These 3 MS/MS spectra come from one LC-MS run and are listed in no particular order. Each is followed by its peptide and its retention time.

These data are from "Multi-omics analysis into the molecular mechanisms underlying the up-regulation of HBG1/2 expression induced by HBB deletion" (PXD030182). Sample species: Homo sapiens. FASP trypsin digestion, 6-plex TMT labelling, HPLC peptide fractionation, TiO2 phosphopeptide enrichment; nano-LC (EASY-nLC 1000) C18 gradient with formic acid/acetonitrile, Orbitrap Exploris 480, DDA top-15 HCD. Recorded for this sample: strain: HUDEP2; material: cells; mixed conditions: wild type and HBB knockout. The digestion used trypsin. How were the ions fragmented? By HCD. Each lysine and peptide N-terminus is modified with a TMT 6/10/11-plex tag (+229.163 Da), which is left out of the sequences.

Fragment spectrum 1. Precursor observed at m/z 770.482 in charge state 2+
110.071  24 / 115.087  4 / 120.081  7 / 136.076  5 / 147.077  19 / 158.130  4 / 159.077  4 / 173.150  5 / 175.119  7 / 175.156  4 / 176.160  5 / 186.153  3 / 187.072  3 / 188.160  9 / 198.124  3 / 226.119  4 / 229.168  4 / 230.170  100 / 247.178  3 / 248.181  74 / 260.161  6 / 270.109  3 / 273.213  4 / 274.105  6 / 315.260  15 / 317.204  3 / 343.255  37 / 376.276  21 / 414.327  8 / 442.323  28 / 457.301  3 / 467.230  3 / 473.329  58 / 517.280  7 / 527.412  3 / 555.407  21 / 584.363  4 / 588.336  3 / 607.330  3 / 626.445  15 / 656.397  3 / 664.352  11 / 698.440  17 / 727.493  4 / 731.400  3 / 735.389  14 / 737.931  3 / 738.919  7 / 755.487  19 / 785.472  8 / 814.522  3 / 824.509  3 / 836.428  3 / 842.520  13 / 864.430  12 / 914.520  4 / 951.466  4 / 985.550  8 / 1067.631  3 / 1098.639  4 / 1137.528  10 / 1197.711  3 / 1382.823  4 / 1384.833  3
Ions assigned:
| m/z | ion |
|---|---|
| 376.276 | y1 |
| 473.329 | y2 |
| 698.440 | y4 |
| 785.472 | y5 |
| 914.520 | y6 |
| 985.550 | y7 |
| 1098.639 | y8 |
| 1197.711 | y9 |
| 343.255 | b1 |
| 442.323 | b2 |
| 555.407 | b3 |
| 626.445 | b4 |
| 755.487 | b5 |
| 842.520 | b6 |
| 1067.631 | b8 |
| 584.363 | y3-NH3 |
| 824.509 | b6-H2O |
| 315.260 | a1 |
| 414.327 | a2 |
| 527.412 | a3 |
| 727.493 | a5 |
| 814.522 | a6 |
| 198.124 | int PQ-CO |
| 226.119 | int PQ |
| 230.170 | whole tag |
Peptide: LVLAESPQPK, probability 0.99
Recorded at 76.3 min

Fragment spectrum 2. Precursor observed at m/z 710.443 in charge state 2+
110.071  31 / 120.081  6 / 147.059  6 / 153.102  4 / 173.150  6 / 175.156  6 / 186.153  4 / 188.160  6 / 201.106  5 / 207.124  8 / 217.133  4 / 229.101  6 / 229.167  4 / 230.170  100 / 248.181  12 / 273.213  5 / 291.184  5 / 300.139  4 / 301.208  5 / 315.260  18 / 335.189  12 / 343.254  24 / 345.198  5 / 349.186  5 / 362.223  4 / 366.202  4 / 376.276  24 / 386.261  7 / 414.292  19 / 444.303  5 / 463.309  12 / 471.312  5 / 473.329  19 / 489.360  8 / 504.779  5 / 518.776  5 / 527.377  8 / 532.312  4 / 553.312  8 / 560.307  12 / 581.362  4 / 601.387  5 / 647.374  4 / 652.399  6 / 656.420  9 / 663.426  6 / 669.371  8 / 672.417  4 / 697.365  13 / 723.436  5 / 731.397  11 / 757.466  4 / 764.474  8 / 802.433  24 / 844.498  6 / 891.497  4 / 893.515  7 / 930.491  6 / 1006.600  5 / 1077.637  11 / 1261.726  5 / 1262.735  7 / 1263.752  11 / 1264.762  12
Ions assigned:
| m/z | ion |
|---|---|
| 376.276 | y1 |
| 463.309 | y2 |
| 663.426 | y4 |
| 764.474 | y5 |
| 893.515 | y6 |
| 1006.600 | y7 |
| 1077.637 | y8 |
| 343.254 | b1 |
| 414.292 | b2 |
| 527.377 | b3 |
| 656.420 | b4 |
| 757.466 | b5 |
| 844.498 | b6 |
| 315.260 | a1 |
| 230.170 | whole tag |
Peptide: IALETSLSK, probability 0.99
Recorded at 83.3 min

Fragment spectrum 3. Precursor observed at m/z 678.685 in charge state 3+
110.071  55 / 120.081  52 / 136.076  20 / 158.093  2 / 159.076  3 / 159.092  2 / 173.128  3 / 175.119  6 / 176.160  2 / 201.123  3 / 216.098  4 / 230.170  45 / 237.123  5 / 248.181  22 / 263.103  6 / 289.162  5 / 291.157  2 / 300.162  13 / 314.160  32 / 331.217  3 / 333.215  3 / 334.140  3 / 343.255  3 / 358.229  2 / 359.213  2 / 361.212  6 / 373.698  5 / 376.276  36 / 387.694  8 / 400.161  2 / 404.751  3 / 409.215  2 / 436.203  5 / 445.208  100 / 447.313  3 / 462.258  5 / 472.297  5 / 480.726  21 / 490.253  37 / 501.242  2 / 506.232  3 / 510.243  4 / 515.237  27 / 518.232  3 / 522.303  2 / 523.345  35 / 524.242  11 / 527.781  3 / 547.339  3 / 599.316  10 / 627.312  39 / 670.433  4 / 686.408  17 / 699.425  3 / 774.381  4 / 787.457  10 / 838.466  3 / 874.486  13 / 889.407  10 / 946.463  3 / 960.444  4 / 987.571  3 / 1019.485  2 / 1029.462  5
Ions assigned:
| m/z | ion |
|---|---|
| 376.276 | y1 |
| 523.345 | y2 |
| 686.408 | y3 |
| 787.457 | y4 |
| 874.486 | y5 |
| 987.571 | y6 |
| 361.212 | b1 |
| 490.253 | b2 |
| 627.312 | b3 |
| 314.160 | b3^2+ |
| 774.381 | b4 |
| 387.694 | b4^2+ |
| 889.407 | b5 |
| 445.208 | b5^2+ |
| 960.444 | b6 |
| 480.726 | b6^2+ |
| 524.242 | b7^2+ |
| 436.203 | b5-H2O^2+ |
| 1029.462 | b7-H2O |
| 515.237 | b7-H2O^2+ |
| 333.215 | a1 |
| 462.258 | a2 |
| 599.316 | a3 |
| 159.076 | int AS |
| 173.128 | int SL-CO |
| 201.123 | int SL |
| 263.103 | int FD |
| 334.140 | int FDA |
| 400.161 | int HFD |
| 110.071 | H immonium |
| 120.081 | F immonium |
| 136.076 | Y immonium |
| 230.170 | whole tag |
Peptide: MEHFDASLSTYFK, probability 0.99
Recorded at 96.6 min